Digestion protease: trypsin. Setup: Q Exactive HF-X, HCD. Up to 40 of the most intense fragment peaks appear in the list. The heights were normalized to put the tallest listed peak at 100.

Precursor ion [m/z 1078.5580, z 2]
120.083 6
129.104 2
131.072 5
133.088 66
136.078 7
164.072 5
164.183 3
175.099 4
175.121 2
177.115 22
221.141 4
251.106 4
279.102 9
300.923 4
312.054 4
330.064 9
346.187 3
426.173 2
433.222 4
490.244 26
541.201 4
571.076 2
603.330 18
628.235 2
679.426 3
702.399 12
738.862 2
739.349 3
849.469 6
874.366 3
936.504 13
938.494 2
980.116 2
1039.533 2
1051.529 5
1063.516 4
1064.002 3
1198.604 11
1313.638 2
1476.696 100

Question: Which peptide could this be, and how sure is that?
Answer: LNLNPKYDFDSFVIGSGNR (99%)

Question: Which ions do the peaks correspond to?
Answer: imm. F = 120.083 | imm. Y = 136.078 | y1 = 175.121 | int. YD-28 = 251.106 | int. YD = 279.102 | y3 = 346.187 | int. YDF = 426.173 | y4 = 433.222 | y5 = 490.244 | int. YDFD = 541.201 | y6 = 603.330 | y7 = 702.399 | y8 = 849.469 | y9 = 936.504 | y10 = 1051.529 | y11 = 1198.604 | y12 = 1313.638 | y13 = 1476.696

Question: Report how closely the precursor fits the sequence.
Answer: The error is +14.7 ppm, given a calculated m/z of 1078.5422.

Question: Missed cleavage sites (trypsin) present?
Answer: 1, C-terminal to K6.